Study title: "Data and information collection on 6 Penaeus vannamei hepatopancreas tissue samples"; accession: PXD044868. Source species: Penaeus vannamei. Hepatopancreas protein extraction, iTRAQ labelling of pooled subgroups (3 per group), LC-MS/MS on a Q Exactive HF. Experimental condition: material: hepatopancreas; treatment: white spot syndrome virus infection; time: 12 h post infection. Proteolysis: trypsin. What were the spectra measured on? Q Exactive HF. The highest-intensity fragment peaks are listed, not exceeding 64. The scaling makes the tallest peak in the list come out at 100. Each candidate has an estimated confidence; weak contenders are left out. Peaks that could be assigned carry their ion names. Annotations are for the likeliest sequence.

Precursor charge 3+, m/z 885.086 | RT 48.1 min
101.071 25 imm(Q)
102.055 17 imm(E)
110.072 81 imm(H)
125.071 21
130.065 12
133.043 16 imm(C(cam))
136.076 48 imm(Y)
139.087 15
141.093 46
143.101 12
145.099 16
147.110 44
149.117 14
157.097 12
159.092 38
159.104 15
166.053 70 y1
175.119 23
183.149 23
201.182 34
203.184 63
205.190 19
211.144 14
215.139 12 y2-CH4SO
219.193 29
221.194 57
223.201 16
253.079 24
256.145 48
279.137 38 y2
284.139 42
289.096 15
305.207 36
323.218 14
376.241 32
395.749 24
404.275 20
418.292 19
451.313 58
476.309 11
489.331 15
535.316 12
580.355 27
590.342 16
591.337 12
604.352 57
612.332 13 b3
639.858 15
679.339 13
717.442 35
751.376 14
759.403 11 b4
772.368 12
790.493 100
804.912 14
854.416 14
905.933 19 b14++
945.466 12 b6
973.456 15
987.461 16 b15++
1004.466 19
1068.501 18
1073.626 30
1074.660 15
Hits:
1. [+304.2054]-SGYFADEAETIHQGYIC[+57.0215]QLM[+15.9949] [high, 90%]
Calculated mass: 2652.2143 Da
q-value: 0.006
Protein match: C-type lectin domain-containing protein (C7M84_018752, A0A423SGI0)
Species: Penaeus vannamei
Measured neutral mass: 2652.236 Da
Order taken from the database: S1-Y3, A5-D6, E7-G14, I16-Q18